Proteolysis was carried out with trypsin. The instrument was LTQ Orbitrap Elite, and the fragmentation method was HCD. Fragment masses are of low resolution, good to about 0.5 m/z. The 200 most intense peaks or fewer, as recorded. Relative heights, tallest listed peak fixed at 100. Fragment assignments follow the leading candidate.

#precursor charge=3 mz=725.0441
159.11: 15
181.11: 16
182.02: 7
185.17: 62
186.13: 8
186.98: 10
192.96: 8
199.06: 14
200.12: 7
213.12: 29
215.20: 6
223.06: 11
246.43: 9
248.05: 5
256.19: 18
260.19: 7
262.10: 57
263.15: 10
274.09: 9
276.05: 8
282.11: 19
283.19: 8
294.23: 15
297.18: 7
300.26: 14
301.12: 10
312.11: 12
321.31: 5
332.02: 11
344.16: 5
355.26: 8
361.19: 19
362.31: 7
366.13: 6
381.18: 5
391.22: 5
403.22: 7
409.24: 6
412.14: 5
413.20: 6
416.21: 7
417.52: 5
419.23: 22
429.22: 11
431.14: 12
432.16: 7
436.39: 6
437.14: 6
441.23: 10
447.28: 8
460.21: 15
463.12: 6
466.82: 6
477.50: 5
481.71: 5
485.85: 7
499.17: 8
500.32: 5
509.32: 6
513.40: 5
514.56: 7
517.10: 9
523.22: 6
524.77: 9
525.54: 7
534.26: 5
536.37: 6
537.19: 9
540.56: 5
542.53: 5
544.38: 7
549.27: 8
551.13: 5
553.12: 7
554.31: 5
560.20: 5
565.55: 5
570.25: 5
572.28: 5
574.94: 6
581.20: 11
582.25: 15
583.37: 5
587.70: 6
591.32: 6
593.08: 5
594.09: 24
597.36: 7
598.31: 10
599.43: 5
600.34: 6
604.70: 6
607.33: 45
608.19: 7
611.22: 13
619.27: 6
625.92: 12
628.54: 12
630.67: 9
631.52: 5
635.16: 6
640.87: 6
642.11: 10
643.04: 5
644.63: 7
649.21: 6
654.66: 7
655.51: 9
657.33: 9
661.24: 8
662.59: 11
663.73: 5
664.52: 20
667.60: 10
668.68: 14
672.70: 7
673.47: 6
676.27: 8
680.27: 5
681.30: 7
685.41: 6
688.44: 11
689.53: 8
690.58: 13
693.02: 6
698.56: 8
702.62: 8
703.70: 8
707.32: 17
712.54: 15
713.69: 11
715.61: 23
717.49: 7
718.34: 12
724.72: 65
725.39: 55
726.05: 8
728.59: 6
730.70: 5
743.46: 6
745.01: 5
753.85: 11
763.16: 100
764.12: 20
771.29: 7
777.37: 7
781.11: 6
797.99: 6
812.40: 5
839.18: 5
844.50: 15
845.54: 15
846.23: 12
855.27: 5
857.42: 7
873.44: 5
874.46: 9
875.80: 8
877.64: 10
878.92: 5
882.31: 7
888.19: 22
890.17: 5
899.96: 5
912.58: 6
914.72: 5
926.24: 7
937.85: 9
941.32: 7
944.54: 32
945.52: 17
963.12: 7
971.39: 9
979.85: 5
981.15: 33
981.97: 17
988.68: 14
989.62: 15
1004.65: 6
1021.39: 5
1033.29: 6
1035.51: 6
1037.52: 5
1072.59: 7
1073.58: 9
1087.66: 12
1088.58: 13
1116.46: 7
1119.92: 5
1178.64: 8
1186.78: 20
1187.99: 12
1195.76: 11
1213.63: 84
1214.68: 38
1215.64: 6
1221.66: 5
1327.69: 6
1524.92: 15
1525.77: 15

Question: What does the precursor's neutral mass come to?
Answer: In daltons, 2172.110, from (m/z − 1.00728) × 3.

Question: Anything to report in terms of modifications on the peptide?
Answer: Nope.

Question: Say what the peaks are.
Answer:
mz,ion
185.17,a2+
213.12,b2+
300.26,b3+
460.21,y4+
607.33,y11++
763.16,y14++
844.50,y15++
888.19,y16++
937.85,y17++
944.54,y8+
945.52,y8+ isotope
981.15,y18++
1213.63,y11+
1214.68,y11+ isotope
1524.92,y14+
1525.77,y14+ isotope

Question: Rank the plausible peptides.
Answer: VISVSYPTLPGDPYHSLAEK
Match probability: 99%

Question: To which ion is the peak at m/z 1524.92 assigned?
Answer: For m/z 1524.92, the assignment is y14+: the last 14 residues (PTLPGDPYHSLAEK), charge 1+.

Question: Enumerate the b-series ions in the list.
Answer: b2 and b3.

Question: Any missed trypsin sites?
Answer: No missed sites.

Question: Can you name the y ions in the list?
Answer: y4, y8, y11, y14, y15, y16, y17 and y18.